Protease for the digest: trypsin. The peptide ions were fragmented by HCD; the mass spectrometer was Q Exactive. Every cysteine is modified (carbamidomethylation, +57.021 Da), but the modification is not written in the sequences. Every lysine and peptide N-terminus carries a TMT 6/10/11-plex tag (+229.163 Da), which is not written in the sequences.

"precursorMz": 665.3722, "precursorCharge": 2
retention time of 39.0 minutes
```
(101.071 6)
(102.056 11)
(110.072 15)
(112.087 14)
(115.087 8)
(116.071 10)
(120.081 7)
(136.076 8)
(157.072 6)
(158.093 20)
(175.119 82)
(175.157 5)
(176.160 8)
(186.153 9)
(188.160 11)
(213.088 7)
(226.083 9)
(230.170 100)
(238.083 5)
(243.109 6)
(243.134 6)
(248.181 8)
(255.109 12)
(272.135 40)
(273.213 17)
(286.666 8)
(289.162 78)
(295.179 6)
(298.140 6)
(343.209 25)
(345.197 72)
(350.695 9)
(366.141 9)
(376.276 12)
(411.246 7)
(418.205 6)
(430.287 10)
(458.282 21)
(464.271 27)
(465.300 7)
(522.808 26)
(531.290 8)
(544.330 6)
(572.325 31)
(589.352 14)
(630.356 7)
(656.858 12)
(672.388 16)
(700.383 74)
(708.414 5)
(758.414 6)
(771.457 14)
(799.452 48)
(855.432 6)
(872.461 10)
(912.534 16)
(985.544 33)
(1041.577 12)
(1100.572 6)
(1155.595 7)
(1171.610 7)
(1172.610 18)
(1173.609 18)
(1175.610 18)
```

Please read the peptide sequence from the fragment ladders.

Neutral precursor mass: 1328.730 Da, from m/z 665.3722 at charge 2+.

The y ions, taken from the C-terminus, build up from water plus a proton (19.018):
y1 175.119: +156.101 = R
y2 289.162: +114.043 = N
y3 418.205: +129.043 = E
y4 531.290: +113.085 = L/I
y5 630.356: +99.066 = V
y6 758.414: +128.058 = Q
y7 872.461: +114.047 = N
y8 985.544: +113.083 = L/I
What is left from the last y ion to MH+: 344.19 = D with the terminal +229.16

Here is the b series, read from the N-terminus and starting from a proton (1.007):
b1 345.197: +344.190 = D with the terminal +229.16
b2 458.282: +113.085 = L/I
b3 572.325: +114.043 = N
b4 700.383: +128.058 = Q
b5 799.452: +99.069 = V
b6 912.534: +113.082 = L/I
b7 1041.577: +129.043 = E
Delta (MH+ - H2O - last b): 270.15 = a mass that would fit N + R

DLNQVIENR matches; calculated mass 1328.725 Da. These steps cannot tell L from I.

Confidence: secure
Identified fragments: cleaved tag at 230.170, y(1)+ at 175.119, y(2)+ at 289.162, b(4)+ at 700.383, b(1)+ at 345.197, b(5)+ at 799.452, y(2)-NH3+ at 272.135, y(8)+ at 985.544, b(3)+ at 572.325, b(2)+ at 458.282, y(1)-NH3+ at 158.093, a(4)+ at 672.388, b(6)+ at 912.534, a(5)+ at 771.457, immonium R-NH3 at 112.087, precursor-NH3++ at 656.858, b(7)+ at 1041.577, immonium E at 102.056, a(2)+ at 430.287, y(7)+ at 872.461, y(4)+ at 531.290, y(5)+ at 630.356, y(3)+ at 418.205, y(7)-NH3+ at 855.432, internal NQ at 243.109, immonium Q at 101.071, internal IE at 243.134, a(3)+ at 544.330, y(6)+ at 758.414